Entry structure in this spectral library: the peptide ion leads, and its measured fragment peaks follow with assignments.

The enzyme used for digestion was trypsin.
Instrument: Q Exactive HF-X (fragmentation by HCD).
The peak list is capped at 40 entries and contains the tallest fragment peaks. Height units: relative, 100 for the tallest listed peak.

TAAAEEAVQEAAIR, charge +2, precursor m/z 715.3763
BEGIN PEAKS
101.073 = 13 immonium Q;
129.104 = 14;
143.083 = 18 AA internal;
145.099 = 42 a2;
147.115 = 14;
173.094 = 90 b2;
175.121 = 34 y1;
199.111 = 10;
201.090 = 16 AE internal;
229.121 = 15;
244.095 = 12;
244.132 = 100 b3;
272.127 = 14 AAE internal;
288.207 = 20 y2;
298.107 = 11;
315.167 = 31 b4;
330.134 = 18 AEE internal;
355.125 = 26;
359.244 = 25 y3;
385.094 = 44;
401.171 = 14 AAEE internal;
426.150 = 14;
430.283 = 26 y4;
444.215 = 17 b5;
472.208 = 11;
555.245 = 15 b6-H2O;
559.327 = 34 y5;
614.852 = 27;
626.286 = 13 b7-H2O;
633.343 = 11;
644.280 = 11;
652.327 = 17;
687.387 = 85 y6;
786.457 = 72 y7;
857.495 = 81 y8;
879.972 = 55;
986.539 = 86 y9;
1115.583 = 71 y10;
1186.620 = 43 y11;
1257.660 = 26 y12
END PEAKS
How sure: 99%